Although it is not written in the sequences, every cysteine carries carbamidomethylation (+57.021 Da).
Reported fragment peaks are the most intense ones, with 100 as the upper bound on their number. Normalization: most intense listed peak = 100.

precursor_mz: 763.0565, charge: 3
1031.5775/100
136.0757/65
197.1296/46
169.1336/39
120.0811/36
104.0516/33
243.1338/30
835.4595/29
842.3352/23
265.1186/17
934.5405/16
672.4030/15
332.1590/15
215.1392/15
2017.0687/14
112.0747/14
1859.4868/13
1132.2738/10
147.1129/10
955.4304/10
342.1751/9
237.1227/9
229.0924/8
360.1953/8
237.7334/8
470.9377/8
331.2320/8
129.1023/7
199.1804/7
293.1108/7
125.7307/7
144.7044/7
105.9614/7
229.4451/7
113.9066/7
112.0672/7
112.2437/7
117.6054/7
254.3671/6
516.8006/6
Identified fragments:
y9 1031.5775
imm Y 136.0757
internal PV 197.1296
internal PV-CO 169.1336
imm F 120.0811
imm M 104.0516
y7 835.4595
b7 842.3352
y8 934.5405
y6 672.4030
internal PYA 332.1590
y1 147.1129
b8 955.4304
internal NNL 342.1751
internal NN 229.0924
y3 331.2320
y1-H2O 129.1023
Candidate: FSM[Oxidation]EPYALLGMPVYNNLALK
Assignment confidence: strong
Modified residues: oxidation on M3; Chemical formula: C106H163N23O29S2; Precursor error: +2.1 ppm; Cleavages seen: 8 of 19; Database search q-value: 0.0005; Precursor neutral mass: 2286.148 Da

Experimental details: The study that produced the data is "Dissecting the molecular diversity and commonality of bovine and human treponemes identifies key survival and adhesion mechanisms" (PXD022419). Sample conditions: organism: Treponema pedis; material: cell pellet. Proteins were cut into peptides with trypsin. Instrument: Q Exactive.